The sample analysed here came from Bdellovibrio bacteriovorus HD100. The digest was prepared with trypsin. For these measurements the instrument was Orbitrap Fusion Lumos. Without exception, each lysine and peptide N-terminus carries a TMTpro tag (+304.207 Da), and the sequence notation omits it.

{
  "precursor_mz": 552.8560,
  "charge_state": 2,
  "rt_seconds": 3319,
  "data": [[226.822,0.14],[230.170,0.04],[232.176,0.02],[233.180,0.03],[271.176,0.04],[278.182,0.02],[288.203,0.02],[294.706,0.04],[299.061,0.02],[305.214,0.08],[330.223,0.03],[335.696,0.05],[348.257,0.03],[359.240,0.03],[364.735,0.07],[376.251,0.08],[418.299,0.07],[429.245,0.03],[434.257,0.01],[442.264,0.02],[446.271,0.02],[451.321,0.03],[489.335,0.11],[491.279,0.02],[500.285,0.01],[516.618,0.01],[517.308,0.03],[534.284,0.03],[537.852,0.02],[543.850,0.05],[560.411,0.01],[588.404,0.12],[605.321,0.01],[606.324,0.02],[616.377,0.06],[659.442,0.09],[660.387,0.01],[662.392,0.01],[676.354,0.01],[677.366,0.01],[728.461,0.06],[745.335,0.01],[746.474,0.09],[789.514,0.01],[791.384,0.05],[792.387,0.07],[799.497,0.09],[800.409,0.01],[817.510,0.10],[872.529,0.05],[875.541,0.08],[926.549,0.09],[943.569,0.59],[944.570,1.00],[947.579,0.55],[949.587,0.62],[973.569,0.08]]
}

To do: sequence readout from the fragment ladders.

Given a precursor m/z of 552.8560 and a charge of 2+, the neutral mass equals 1103.697 Da.

Here is the y series, read from the C-terminus and starting from water plus a proton (19.018):
y2 288.203: +269.185 = a gap, perhaps L/I + R
y3 359.240: +71.037 = A
y4 446.271: +87.031 = S
y5 517.308: +71.037 = A
y6 616.377: +99.069 = V
From the last y ion to the whole peptide (MH+): 488.33 = a gap, perhaps A + L/I, after taking off the terminal +304.21

b ladder, read from the N-terminal end, beginning with a proton (1.007):
b1 376.251: +375.244 = A with the terminal +304.21
b2 489.335: +113.084 = L/I
b3 588.404: +99.069 = V
b4 659.442: +71.038 = A
b5 746.474: +87.032 = S
b6 817.510: +71.036 = A
From the final b ion to the whole peptide (MH+ minus water): 269.18 = a gap, perhaps L/I + R

So far the sequence reads ALVASA[269.185], with masses in place of the unread parts. Any L could be I.

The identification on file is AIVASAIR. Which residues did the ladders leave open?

269.185 = IR (calculated 269.185)
The peptide's calculated mass is 1103.699 Da.

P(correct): 0.99
Ions assigned:
271.18,y_2-NH3
288.20,y_2
305.21,tag ion
348.26,a_1
359.24,y_3
376.25,b_1
429.25,y_4-NH3
446.27,y_4
489.34,b_2
500.29,y_5-NH3
517.31,y_5
543.85,precursor-H2O^2+
560.41,a_3
588.40,b_3
616.38,y_6
659.44,b_4
728.46,b_5-H2O
746.47,b_5
789.51,a_6
799.50,b_6-H2O
817.51,b_6